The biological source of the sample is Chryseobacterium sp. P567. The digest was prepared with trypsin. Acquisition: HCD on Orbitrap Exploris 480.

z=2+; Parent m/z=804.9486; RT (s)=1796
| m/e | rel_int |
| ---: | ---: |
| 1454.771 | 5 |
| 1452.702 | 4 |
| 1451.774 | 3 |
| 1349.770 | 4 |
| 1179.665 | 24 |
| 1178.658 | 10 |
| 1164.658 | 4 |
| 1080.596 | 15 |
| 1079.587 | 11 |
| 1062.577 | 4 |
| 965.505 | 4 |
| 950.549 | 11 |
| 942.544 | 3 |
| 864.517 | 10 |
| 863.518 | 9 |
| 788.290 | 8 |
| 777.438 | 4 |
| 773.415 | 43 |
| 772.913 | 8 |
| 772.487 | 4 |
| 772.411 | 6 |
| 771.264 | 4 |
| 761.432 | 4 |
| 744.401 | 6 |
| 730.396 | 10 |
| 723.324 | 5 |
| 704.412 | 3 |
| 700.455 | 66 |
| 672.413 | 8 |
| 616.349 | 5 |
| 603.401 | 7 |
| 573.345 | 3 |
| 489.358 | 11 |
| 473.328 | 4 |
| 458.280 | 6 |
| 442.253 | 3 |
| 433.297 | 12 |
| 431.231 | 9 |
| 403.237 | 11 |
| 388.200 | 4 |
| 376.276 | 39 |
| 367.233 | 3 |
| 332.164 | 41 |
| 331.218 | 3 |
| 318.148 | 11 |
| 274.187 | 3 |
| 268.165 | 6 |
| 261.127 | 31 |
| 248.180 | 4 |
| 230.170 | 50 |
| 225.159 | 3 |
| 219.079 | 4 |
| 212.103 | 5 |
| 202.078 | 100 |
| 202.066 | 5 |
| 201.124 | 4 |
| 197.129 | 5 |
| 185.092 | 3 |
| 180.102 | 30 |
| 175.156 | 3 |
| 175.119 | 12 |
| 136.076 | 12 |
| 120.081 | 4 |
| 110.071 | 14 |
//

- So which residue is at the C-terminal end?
  That is lysine (K).

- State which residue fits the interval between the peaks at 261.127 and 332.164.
  That is a gap of 71.037, so it matches alanine (A) (residue mass 71.037).

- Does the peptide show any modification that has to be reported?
  Yes, it bears oxidation on M2 and a TMT 6/10/11-plex tag on K12.

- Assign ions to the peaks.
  [(376.276, "y_1 +K(tmt)"), (489.358, "y_2 +L"), (603.401, "y_3 +N"), (700.455, "y_4 +P"), (863.518, "y_5 +Y"), (950.549, "y_6 +S"), (1079.587, "y_7 +E"), (1178.658, "y_8 +V"), (261.127, "b_2 +LM(ox)"), (332.164, "b_3 +A"), (431.231, "b_4 +V"), (197.129, "b_2-CH4SO"), (268.165, "b_3-CH4SO"), (367.233, "b_4-CH4SO"), (403.237, "a_4"), (318.148, "internal-M(ox)AV"), (136.076, "imm Y"), (230.170, "tag ion")]

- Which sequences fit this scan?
  LM(ox)AVVESYPNLK(tmt)
Match probability: 0.99

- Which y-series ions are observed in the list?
  y1, y2, y3, y4, y5, y6, y7 and y8.

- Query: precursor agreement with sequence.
  Theoretical m/z = 804.9471, thus error = +1.9 ppm.

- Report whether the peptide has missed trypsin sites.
  It has none.

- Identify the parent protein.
  LemA family protein (AOB46_18315, A0A0N0ZTK9, Chryseobacterium indologenes), residues 119 to 130 (shared; other genes: 5).